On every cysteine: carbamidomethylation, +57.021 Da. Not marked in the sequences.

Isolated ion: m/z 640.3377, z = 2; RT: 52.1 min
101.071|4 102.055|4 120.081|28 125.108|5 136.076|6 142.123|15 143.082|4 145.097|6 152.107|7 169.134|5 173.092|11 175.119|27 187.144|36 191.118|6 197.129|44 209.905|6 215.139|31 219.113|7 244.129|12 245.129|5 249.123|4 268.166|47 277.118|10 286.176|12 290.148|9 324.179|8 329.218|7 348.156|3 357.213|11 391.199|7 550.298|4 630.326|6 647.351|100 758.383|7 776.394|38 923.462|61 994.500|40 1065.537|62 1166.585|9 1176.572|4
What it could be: {"LTAAFEPFLDR": "high, 99%"}
Modified residues: none
Molecular formula: C60H90N14O17
Calculated mass: 1278.6608 Da
Error: +0.0 ppm
Explained intensity: 93%
Bond coverage: 9 of 10
Protein match: Transcription antitermination protein NusB (nusB, Q0K7T8)
Protein's organism: Cupriavidus necator
Observed mass: 1278.661 Da
Stretches of unproven order: F8-L9
Marked peaks: 647.351 y5; 1065.537 y9; 923.462 y7; 268.166 b3-H2O; 197.129 b2-H2O; 994.500 y8; 776.394 y6; 187.144 a2; 215.139 b2; 120.081 Imm-F; 175.119 y1; 244.129 int(TAA); 286.176 b3; 173.092 int(TA); 357.213 b4; 277.118 int(FE); 1166.585 y10; 290.148 y2; 324.179 y5++; 219.113 int(AF); 758.383 y6-H2O; 329.218 a4; 391.199 int(TAAF); 145.097 int(TA-CO); 191.118 int(AF-CO); 630.326 y5-NH3; 245.129 int(PF); 102.055 Imm-E; 550.298 y4; 249.123 int(FE-CO); 143.082 int(AA); 348.156 int(AFE)

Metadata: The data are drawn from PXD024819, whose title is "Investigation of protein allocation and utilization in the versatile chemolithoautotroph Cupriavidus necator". Sample: Cupriavidus necator H16. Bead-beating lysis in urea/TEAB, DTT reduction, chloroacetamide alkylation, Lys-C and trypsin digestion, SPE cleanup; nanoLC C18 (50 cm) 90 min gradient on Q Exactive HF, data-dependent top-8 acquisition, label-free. Conditions of this sample: strain: H16 (DSM 428); genome: GCA_000009285.2; material: whole cells; setting: chemostat steady state; medium: minimal medium, ammonium limitation (fructose carbon source); dilution rate: 0.25 per hour. Enzyme used for proteolysis: trypsin. Instrument = Q Exactive HF; fragmentation = HCD.